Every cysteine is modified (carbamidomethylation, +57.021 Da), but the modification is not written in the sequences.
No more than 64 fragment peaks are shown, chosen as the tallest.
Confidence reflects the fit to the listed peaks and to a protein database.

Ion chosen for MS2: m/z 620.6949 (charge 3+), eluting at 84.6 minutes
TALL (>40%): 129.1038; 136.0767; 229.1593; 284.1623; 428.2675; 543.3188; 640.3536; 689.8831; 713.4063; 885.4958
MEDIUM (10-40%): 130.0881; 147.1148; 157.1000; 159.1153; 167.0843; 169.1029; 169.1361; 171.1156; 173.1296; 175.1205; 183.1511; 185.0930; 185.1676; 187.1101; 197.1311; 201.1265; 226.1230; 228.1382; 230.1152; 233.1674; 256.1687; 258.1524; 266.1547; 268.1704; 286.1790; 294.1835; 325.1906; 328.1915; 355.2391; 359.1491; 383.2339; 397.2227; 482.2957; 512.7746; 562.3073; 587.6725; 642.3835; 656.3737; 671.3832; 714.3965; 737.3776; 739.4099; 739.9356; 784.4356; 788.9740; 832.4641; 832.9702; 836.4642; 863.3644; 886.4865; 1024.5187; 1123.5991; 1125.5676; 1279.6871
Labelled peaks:
| m/z | ion |
|---|---|
| 147.1148 | y1+ +K |
| 543.3188 | y5+ |
| 642.3835 | y6+ +V |
| 836.4642 | y8+ +GH |
| 1024.5187 | y10+ +GM |
| 512.7746 | y10++ |
| 1123.5991 | y11+ +V |
| 562.3073 | y11++ |
| 1279.6871 | y13+ +GV |
| 640.3536 | y13++ |
| 689.8831 | y14++ +V |
| 739.4099 | y15++ +V |
| 832.4641 | y17++ +SV |
| 197.1311 | b2+ +VP |
| 284.1623 | b3+ +S |
| 383.2339 | b4+ +V |
| 482.2957 | b5+ +V |
| 129.1038 | y1-H2O+ |
| 130.0881 | y1-NH3+ |
| 266.1547 | b3-H2O+ |
| 169.1361 | a2+ |
| 256.1687 | a3+ |
| 157.1000 | internal-VG |
| 159.1153 | internal-SV-CO |
| 167.0843 | internal-PS-H2O |
| 171.1156 | internal-GI |
| 185.0930 | internal-PS |
| 187.1101 | internal-SV |
| 286.1790 | internal-SVV |
| 832.9702 | y17++ M+1 |
Ranked matches:
1) VPSVVVGVVGMGHVPGIEK | 0.99
Formula: C84H142N22O23S
Precursor mass error: +15.6 ppm
Share of listed intensity explained: 52%
Backbone bonds with an ion: 11 of 18
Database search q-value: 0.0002
Protein: TraB domain-containing protein (TRABD, Q9H4I3)
Location: 288-306
Order not fixed by the main ion series: V1-P2, G7-V8, G10-M11, G12-H13, P15-E18

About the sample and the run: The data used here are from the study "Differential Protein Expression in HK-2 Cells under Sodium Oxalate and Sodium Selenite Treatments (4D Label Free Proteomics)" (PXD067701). The sample originates from Homo sapiens. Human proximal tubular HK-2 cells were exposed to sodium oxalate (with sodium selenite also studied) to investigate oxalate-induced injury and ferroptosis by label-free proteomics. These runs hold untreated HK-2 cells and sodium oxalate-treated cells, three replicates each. Proteins were cut into peptides with trypsin. Tandem mass spectra were obtained on Q Exactive by means of HCD fragmentation.